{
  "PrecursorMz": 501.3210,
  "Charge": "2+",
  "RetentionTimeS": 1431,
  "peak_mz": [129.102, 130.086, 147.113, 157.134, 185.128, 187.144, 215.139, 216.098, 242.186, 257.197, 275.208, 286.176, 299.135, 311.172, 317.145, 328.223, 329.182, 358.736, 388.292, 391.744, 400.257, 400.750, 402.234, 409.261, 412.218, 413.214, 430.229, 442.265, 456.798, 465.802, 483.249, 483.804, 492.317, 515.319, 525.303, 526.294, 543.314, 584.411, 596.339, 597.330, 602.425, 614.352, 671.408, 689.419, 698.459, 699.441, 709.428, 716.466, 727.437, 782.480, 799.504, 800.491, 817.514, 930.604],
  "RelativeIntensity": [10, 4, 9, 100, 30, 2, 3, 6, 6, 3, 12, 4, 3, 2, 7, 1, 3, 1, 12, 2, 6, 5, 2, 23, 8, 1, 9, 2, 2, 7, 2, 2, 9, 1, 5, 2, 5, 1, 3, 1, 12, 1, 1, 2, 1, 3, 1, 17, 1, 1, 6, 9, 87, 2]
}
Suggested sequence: AITNTILKK
Probability: 99%
Not ruled out: n/a
Mods: none
Monoisotopic mass: 1000.6281 Da
Explained intensity: 93%
Neutral mass: 1000.627 Da
Peak labels: 157.134 (a2) | 817.514 (y7) | 185.128 (b2) | 409.261 (y7^2) | 716.466 (y6) | 275.208 (y2) | 602.425 (y5) | 388.292 (y3) | 129.102 (y1-18) | 492.317 (prec-18^2) | 147.113 (y1) | 800.491 (y7-17) | 430.229 (int ITNT) | 465.802 (y8^2) | 317.145 (int TNT) | 242.186 (int LK) | 400.257 (y7-18^2) | 216.098 (int TN) | 799.504 (y7-18) | 400.750 (y7-17^2) | 130.086 (y1-17) | 286.176 (b3) | 299.135 (int TNT-18) | 215.139 (int IT) | 699.441 (y6-17) | 329.182 (int ITN) | 596.339 (b6-18) | 257.197 (y2-18) | 456.798 (y8-18^2) | 187.144 (int IT-28) | 930.604 (y8) | 442.265 (int NTIL) | 311.172 (int ITN-18) | 358.736 (y6^2) | 727.437 (b7) | 709.428 (b7-18) | 584.411 (y5-18) | 614.352 (b6) | 597.330 (b6-17) | 328.223 (int TIL) | 698.459 (y6-18)

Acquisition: Sample conditions: run type: standard. MS/MS fragmentation: HCD. The sample consists of synthetic peptides.